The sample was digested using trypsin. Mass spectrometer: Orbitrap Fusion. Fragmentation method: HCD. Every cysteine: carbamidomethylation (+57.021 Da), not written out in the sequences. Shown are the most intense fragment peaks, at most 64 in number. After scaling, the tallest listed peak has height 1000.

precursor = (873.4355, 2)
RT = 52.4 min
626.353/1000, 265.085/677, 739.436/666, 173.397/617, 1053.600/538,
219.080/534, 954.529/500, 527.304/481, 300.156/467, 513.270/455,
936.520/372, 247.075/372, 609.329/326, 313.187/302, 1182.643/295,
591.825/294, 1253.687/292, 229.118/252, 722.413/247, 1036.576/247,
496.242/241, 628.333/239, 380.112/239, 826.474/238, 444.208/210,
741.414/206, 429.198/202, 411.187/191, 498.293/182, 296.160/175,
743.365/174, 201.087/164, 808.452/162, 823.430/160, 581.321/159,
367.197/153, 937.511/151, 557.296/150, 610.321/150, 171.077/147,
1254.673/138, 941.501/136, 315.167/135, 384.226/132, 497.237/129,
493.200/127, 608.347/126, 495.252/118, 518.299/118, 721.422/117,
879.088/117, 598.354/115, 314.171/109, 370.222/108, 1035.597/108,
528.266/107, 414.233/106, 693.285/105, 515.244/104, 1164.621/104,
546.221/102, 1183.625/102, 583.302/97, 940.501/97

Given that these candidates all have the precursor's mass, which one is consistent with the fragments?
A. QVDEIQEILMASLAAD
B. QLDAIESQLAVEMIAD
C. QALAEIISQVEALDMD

Candidate C.

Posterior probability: 99%
Peak labels: AE internal at 201.09, VE internal at 229.12, y2-H2O at 247.08, y2 at 265.09, b3-NH3 at 296.16, VEA internal at 300.16, b3 at 313.19, LAE internal at 314.17, SQV internal at 315.17, b4-NH3 at 367.20, y3 at 380.11, b4 at 384.23, EALD internal at 429.20, SQVE internal at 444.21, y4 at 493.20, b5-H2O at 495.25, b5-NH3 at 496.24, b5 at 513.27, y5-H2O at 546.22, b6-H2O at 608.35, b6-NH3 at 609.33, b6 at 626.35, y6 at 693.29, b7-H2O at 721.42, b7-NH3 at 722.41, b7 at 739.44, b8-H2O at 808.45, b8 at 826.47, b9-H2O at 936.52, b9-NH3 at 937.51, b9 at 954.53, b10-H2O at 1035.60, b10-NH3 at 1036.58, b10 at 1053.60, b11-H2O at 1164.62, b11 at 1182.64, b12 at 1253.69